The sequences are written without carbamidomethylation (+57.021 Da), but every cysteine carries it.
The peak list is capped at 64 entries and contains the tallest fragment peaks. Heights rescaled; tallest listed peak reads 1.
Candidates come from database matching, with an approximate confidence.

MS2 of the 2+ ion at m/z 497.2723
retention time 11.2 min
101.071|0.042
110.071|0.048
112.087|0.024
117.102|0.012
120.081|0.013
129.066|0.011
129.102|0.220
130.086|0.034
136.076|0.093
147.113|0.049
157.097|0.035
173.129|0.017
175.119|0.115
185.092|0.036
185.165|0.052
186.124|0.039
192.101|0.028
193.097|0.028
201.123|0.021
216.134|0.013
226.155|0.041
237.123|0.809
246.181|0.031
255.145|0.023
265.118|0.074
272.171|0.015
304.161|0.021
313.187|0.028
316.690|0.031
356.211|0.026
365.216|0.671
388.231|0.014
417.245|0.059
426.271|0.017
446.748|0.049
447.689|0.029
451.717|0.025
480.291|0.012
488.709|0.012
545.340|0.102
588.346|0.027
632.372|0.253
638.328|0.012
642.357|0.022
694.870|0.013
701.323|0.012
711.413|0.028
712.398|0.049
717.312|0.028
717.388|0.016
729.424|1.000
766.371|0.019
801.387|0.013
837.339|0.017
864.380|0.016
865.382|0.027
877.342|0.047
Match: TYPSKIER
Confidence: near certain, 99%
Modifications: none
Monoisotopic mass: 992.5291 Da
Precursor mass error: +1.0 ppm
Bonds covered: 7 of 7
Protein's organism: Homo sapiens
Precursor neutral mass: 992.530 Da
Order taken from the database: none
Fragment matches:
112.087  Imm-R-NH3
136.076  Imm-Y
157.097  int. PS-CO
175.119  y1
185.092  int. PS
216.134  int. SK
237.123  a2
265.118  b2
304.161  y2
313.187  int. PSK
316.690  y5 2+
356.211  y6-H2O 2+
365.216  y6 2+
417.245  y3
426.271  int. PSKI
446.748  y7 2+
545.340  y4
632.372  y5
711.413  y6-H2O
712.398  y6-NH3
729.424  y6

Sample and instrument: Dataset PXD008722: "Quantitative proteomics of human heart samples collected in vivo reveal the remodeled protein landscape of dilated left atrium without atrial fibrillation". Source species: Homo sapiens. Recorded for this sample: material: right atrium biopsy; clinical group: mitral valve regurgitation; fraction: 7. Digested with trypsin. The measurements used Q Exactive as the mass spectrometer and HCD for fragmentation.